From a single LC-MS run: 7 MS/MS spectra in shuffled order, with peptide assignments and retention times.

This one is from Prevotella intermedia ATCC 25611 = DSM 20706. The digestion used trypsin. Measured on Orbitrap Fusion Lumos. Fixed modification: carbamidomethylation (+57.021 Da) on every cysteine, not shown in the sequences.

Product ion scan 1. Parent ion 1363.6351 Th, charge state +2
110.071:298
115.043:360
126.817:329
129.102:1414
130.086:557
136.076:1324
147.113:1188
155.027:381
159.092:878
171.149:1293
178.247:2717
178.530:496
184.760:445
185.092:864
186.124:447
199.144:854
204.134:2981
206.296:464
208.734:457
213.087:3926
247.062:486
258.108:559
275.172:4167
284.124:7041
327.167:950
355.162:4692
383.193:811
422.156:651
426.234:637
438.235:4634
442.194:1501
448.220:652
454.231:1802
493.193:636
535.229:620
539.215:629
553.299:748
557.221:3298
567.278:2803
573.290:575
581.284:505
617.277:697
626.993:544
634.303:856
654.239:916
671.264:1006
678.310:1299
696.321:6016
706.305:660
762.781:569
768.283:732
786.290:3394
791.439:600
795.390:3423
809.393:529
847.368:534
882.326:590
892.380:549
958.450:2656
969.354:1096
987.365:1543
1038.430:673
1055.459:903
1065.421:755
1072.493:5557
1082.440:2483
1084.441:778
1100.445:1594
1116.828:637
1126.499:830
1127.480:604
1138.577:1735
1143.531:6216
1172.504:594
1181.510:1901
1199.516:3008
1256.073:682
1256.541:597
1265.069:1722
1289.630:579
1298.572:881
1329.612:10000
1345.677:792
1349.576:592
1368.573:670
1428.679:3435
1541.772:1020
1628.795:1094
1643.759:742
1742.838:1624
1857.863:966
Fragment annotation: 1329.61 (y11) | 284.12 (PDA internal) | 1143.53 (y10) | 696.32 (y6) | 1072.49 (y9) | 355.16 (PDAA internal) | 438.24 (y4) | 275.17 (y3) | 213.09 (PD internal) | 1428.68 (y12) | 795.39 (y7) | 557.22 (PDAASD internal) | 204.13 (y2) | 567.28 (y5) | 958.45 (y8) | 1742.84 (y16) | 442.19 (PDAAS internal) | 129.10 (y1-H2O) | 136.08 (imm Y) | 678.31 (y6-H2O) | 171.15 (a2) | 147.11 (y1) | 1628.80 (y14) | 1541.77 (y13) | 1857.86 (y17) | 1055.46 (y9-NH3) | 159.09 (imm W) | 185.09 (PD-CO internal) | 199.14 (b2) | 1126.50 (y10-NH3) | 383.19 (VPDA internal) | 553.30 (b6) | 448.22 (ANYV internal) | 422.16 (EEY internal) | 493.19 (EEYA internal) | 535.23 (WANY internal) | 258.11 (DAA internal) | 130.09 (y1-NH3) | 186.12 (y2-H2O)
Top candidate: VVPDAASDNDGGSLVWANYVEEYAGK
Confidence: high
Close rivals: none in contention
RT (min): 51.8

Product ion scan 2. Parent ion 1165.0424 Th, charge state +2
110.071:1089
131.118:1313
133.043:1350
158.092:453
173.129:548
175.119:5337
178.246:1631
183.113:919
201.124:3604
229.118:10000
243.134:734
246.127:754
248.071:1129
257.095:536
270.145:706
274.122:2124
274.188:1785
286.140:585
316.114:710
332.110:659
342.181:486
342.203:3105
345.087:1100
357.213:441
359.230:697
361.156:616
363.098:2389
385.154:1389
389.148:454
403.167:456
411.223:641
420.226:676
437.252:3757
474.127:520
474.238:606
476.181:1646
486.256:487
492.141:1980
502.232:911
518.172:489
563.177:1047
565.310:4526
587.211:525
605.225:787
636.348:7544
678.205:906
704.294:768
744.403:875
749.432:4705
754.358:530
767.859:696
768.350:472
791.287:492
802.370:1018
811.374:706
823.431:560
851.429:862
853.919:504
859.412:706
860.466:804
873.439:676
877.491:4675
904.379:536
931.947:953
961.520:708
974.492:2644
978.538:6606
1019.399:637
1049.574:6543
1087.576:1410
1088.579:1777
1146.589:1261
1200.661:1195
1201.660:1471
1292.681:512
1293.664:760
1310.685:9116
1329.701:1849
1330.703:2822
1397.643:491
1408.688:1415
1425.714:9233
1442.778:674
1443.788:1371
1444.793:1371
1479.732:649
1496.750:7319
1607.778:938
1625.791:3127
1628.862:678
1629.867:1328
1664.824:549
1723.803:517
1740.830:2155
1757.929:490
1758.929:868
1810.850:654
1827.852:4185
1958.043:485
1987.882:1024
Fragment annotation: 229.12 (b2) | 1425.71 (y12) | 1310.69 (y11) | 636.35 (y5) | 1496.75 (y13) | 978.54 (y8) | 1049.57 (y9) | 175.12 (y1) | 749.43 (y6) | 877.49 (y7) | 565.31 (y4) | 1827.85 (y16) | 437.25 (y3) | 201.12 (a2) | 1625.79 (y14) | 342.20 (b3) | 363.10 (CSD internal) | 1740.83 (y15) | 274.12 (LC internal) | 492.14 (CSDE internal) | 274.19 (y2) | 476.18 (LCSD internal) | 1408.69 (y12-NH3) | 385.15 (ELC-H2O internal) | 133.04 (imm C(cam)) | 1146.59 (y10-NH3) | 248.07 (CS internal) | 345.09 (CSD-H2O internal) | 1987.88 (y17) | 1607.78 (y14-H2O) | 502.23 (b4) | 860.47 (y7-NH3) | 704.29 (b6) | 1293.66 (y11-NH3) | 246.13 (LC-CO internal) | 243.13 (EL internal) | 316.11 (DEA internal) | 961.52 (y8-NH3) | 420.23 (y3-NH3) | 332.11 (SDE internal) | 1479.73 (y13-NH3) | 1019.40 (b9) | 361.16 (LCS internal) | 474.24 (a4) | 904.38 (b8) | 1723.80 (y15-NH3) | 1292.68 (y11-H2O) | 403.17 (ELC internal) | 158.09 (y1-NH3)
Top candidate: VELCSDEADFNATQLAQYVR
Confidence: high
Close rivals: none in contention
Probably mixed in: VTVGEVEHPM[+15.9949]TEAHSIQWIELITENNEVLR/3 at m/z 1163.92, with 357.21 (b4) | 486.26 (b5) | 744.40 (y6) | 851.43 (b8) | 873.44 (y7) | 974.49 (y8) | 1087.58 (y9) | 1200.66 (y10) | 1329.70 (y11) | 1442.78 (y12) | 1628.86 (y13)
RT (min): 48.1

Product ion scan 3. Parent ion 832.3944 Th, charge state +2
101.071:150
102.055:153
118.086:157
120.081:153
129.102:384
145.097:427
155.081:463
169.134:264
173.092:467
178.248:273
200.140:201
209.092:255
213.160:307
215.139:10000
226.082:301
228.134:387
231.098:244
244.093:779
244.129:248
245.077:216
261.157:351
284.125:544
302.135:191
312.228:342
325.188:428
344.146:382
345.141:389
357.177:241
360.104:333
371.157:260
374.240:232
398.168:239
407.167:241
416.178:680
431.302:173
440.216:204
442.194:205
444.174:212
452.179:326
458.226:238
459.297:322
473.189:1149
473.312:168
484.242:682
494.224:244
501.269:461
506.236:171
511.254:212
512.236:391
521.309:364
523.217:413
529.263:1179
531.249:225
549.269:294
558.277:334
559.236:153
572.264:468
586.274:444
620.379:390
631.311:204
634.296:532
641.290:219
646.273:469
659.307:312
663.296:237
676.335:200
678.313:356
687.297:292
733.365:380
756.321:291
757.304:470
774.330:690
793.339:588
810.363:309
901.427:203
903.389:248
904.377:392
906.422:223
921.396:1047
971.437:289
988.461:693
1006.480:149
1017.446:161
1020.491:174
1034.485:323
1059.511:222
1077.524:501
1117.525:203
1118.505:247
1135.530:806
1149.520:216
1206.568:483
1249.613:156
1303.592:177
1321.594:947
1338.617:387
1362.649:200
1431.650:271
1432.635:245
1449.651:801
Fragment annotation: 215.14 (y2) | 529.26 (b5) | 1321.59 (b12) | 1135.53 (y10) | 1449.65 (b13) | 244.09 (EN internal) | 988.46 (y9) | 416.18 (b4) | 284.13 (b3-H2O) | 1077.52 (b10) | 1206.57 (b11) | 173.09 (b2) | 155.08 (b2-H2O) | 501.27 (a5) | 325.19 (y3-H2O) | 145.10 (a2) | 512.24 (b5-NH3) | 345.14 (TEN internal) | 228.13 (NL internal) | 659.31 (b6-NH3) | 226.08 (EN-H2O internal) | 971.44 (y9-NH3) | 1431.65 (b13-H2O) | 244.13 (DK internal) | 1118.51 (y10-NH3) | 1432.64 (b13-NH3) | 231.10 (TE internal) | 357.18 (ENL internal) | 398.17 (b4-H2O) | 458.23 (y4) | 1059.51 (b10-H2O) | 245.08 (ED internal) | 511.25 (b5-H2O) | 444.17 (AEDQ internal) | 440.22 (y4-H2O) | 1117.53 (y10-H2O) | 901.43 (y8) | 200.14 (KA internal) | 1362.65 (y12) | 676.34 (b6) | 302.14 (b3) | 1303.59 (b12-H2O) | 118.09 (y1) | 102.06 (imm E) | 120.08 (imm F) | 101.07 (imm Q) | 1006.48 (b9)
Top candidate: ATENLFSDKAEDQPV
Confidence: high
Close rivals: none in contention
RT (min): 34.9

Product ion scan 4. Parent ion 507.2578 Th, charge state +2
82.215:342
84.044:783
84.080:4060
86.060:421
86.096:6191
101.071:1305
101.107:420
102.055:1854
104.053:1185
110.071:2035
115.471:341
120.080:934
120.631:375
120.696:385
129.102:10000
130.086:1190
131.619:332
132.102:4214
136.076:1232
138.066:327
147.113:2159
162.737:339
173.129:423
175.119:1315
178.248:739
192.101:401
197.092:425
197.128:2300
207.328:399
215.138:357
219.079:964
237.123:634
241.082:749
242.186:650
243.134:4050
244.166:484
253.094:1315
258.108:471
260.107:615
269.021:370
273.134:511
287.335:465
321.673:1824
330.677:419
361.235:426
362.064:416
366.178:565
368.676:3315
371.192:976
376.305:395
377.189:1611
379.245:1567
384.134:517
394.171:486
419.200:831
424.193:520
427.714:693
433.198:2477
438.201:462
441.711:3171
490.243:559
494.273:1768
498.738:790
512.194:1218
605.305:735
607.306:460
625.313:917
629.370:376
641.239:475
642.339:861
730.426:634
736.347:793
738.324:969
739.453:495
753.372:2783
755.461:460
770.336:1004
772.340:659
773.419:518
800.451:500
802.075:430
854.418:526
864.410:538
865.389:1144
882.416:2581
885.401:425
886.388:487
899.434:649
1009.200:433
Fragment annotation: 86.10 (imm L/I) | 132.10 (y1) | 84.08 (imm K-NH3) | 243.13 (y2-H2O) | 368.68 (b6-NH3++) | 441.71 (b7++) | 753.37 (b6) | 882.42 (b7) | 433.20 (b7-NH3++) | 110.07 (imm H) | 102.06 (imm E) | 494.27 (b4) | 377.19 (b6++) | 379.25 (b3) | 253.09 (HD internal) | 101.07 (imm Q) | 512.19 (HDMQ internal) | 104.05 (imm M) | 865.39 (b7-NH3) | 371.19 (y3-H2O) | 625.31 (b5) | 736.35 (b6-NH3) | 84.04 (imm E-H2O) | 242.19 (b2) | 260.11 (MQ internal) | 366.18 (LHD internal) | 864.41 (b7-H2O) | 854.42 (a7) | 384.13 (HDM internal) | 258.11 (QE internal) | 607.31 (b5-H2O) | 361.24 (b3-H2O) | 101.11 (a1)
Top candidate: KLHDMQEI
Confidence: high
Close rivals: none in contention
RT (min): 23.5

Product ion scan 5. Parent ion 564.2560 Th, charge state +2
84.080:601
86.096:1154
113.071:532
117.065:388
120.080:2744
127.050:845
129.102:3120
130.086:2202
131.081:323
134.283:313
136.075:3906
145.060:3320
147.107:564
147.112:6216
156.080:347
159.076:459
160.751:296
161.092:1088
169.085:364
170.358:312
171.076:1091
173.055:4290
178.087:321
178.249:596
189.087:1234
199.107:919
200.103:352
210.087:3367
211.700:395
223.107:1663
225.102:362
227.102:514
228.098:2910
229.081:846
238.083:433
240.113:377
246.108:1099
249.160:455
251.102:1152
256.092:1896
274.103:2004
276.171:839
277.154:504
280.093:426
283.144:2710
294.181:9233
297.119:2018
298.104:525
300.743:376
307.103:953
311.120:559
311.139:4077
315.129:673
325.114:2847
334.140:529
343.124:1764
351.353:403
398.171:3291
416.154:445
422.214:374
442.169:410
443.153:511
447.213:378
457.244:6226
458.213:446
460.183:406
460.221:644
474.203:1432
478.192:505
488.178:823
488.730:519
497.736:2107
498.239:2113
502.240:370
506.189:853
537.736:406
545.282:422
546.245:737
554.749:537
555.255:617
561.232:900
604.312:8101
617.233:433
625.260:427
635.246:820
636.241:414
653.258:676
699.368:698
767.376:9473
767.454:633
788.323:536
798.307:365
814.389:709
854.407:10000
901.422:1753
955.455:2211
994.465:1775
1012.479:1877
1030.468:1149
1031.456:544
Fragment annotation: 854.41 (y6) | 767.38 (y5) | 294.18 (y2) | 604.31 (y4) | 457.24 (y3) | 147.11 (y1) | 173.06 (b2) | 311.14 (YF internal) | 136.08 (imm Y) | 145.06 (a2) | 398.17 (SYF internal) | 129.10 (y1-H2O) | 120.08 (imm F) | 283.14 (YF-CO internal) | 955.46 (y7) | 130.09 (y1-NH3) | 498.24 (y8-H2O++ iso1) | 497.74 (y8-H2O++) | 274.10 (b3) | 256.09 (b3-H2O) | 1012.48 (y8) | 994.47 (y8-H2O) | 343.12 (b4-H2O) | 223.11 (SY-CO internal) | 474.20 (YFY internal) | 189.09 (TS internal) | 251.10 (SY internal) | 246.11 (a3) | 171.08 (TS-H2O internal) | 161.09 (TS-CO internal) | 561.23 (SYFY internal) | 506.19 (b5-H2O) | 276.17 (y2-H2O) | 653.26 (b6-H2O) | 555.26 (p-H2O++) | 84.08 (imm K-NH3) | 277.15 (y2-NH3) | 159.08 (GT internal) | 131.08 (GT-CO internal)
Top candidate: DGTSYFYFK
Confidence: high
Close rivals: none in contention
RT (min): 44.3

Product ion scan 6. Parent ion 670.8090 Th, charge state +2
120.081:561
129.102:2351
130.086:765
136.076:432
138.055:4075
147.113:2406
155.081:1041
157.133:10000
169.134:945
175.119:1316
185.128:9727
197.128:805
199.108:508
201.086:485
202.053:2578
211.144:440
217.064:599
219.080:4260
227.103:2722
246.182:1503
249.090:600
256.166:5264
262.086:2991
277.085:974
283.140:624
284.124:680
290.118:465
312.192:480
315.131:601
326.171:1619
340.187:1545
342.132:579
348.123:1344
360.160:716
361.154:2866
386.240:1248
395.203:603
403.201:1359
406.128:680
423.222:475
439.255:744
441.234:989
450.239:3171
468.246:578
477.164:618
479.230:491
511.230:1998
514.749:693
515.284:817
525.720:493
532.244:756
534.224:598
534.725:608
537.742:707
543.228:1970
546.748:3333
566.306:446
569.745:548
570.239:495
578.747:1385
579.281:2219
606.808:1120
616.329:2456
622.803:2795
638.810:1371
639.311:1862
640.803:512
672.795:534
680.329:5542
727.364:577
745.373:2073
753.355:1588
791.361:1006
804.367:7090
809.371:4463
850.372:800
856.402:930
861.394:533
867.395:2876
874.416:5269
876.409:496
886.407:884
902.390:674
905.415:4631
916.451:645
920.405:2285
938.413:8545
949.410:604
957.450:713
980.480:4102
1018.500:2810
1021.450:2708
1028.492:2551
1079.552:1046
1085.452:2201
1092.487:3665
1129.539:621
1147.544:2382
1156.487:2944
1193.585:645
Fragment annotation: 157.13 (a2) | 185.13 (b2) | 938.41 (y8) | 680.33 (y6) | 874.42 (y8-CH4SO) | 256.17 (b3) | 809.37 (y7) | 1092.49 (y10-CH4SO) | 546.75 (y10-CH4SO++) | 450.24 (y4) | 1156.49 (y10) | 1021.45 (y9-CH4SO) | 616.33 (y6-CH4SO) | 147.11 (y1) | 129.10 (y1-H2O) | 920.41 (y8-H2O) | 579.28 (y5) | 1085.45 (y9) | 745.37 (y7-CH4SO) | 511.23 (y9-CH4SO++) | 543.23 (y9++) | 639.31 (p-CH4SO++ iso1) | 246.18 (y2) | 578.75 (y10++) | 638.81 (p-CH4SO++) | 403.20 (b4) | 348.12 (AM[+15.9949]E internal) | 386.24 (y4-CH4SO) | 791.36 (y7-H2O) | 515.28 (y5-CH4SO) | 130.09 (y1-NH3) | 532.24 (b5) | 406.13 (M[+15.9949]EE internal) | 477.16 (AM[+15.9949]EE internal) | 534.73 (y9-H2O++ iso1) | 534.22 (y9-H2O++) | 468.25 (b5-CH4SO) | 569.75 (y10-H2O++) | 570.24 (y10-NH3++)
Top candidate: ALAM[+15.9949]EETEGM[+15.9949]VK
Confidence: high
Close rivals: none in contention
RT (min): 26.8

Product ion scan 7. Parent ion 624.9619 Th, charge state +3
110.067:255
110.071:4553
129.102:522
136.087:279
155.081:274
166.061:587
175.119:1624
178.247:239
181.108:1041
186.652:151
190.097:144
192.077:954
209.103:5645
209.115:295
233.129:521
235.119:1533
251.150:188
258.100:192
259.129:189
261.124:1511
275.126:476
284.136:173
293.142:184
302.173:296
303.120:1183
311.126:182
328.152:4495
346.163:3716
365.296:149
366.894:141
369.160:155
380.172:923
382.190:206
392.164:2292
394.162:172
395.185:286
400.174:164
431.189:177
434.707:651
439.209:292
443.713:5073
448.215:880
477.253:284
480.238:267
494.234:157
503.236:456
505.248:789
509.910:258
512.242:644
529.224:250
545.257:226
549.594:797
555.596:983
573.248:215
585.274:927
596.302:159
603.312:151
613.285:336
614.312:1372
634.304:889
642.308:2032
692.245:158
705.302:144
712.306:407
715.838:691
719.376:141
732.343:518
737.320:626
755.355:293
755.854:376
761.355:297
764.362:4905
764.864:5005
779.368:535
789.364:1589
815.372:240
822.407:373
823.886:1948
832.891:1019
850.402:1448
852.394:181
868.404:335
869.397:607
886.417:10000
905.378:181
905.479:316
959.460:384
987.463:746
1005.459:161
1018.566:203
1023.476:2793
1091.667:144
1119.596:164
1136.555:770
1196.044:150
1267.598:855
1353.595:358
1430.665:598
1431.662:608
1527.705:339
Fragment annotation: 886.42 (y8) | 209.10 (b2) | 443.71 (y8++) | 764.86 (y13++ iso1) | 764.36 (y13++) | 110.07 (imm H) | 328.15 (b3-H2O) | 346.16 (b3) | 1023.48 (y9) | 392.16 (PYM internal) | 642.31 (PYMIH internal) | 823.89 (y14-H2O++) | 175.12 (y1) | 789.36 (y7) | 235.12 (HP internal) | 261.12 (PY internal) | 850.40 (b7) | 181.11 (a2) | 832.89 (y14++) | 555.60 (y14+++) | 585.27 (y5) | 634.30 (y11++) | 448.22 (y4) | 1267.60 (y11) | 505.25 (PYMI internal) | 1136.56 (y10) | 987.46 (b8) | 715.84 (y12++) | 434.71 (y8-H2O++) | 512.24 (y9++) | 737.32 (b6) | 1431.66 (y12 iso1) | 869.40 (y8-NH3) | 1430.67 (y12) | 233.13 (PY-CO internal) | 732.34 (y6) | 275.13 (HH internal) | 503.24 (y9-H2O++) | 755.85 (y13-NH3++) | 822.41 (a7) | 1527.71 (y13) | 868.40 (y8-H2O) | 755.36 (y13-H2O++) | 439.21 (HPGF internal) | 395.19 (y7++) | 155.08 (PG internal) | 509.91 (y13+++) | 529.22 (HPYM internal) | 545.26 (YMIH internal) | 382.19 (MIH internal) | 251.15 (IH internal) | 293.14 (y5++) | 431.19 (y4-NH3) | 284.14 (y5-H2O++) | 1005.46 (y9-H2O) | 494.23 (b8++) | 369.16 (b6++)
Top candidate: AHHPYMIHPGFHTGDR
Confidence: high
Close rivals: none in contention
RT (min): 22.9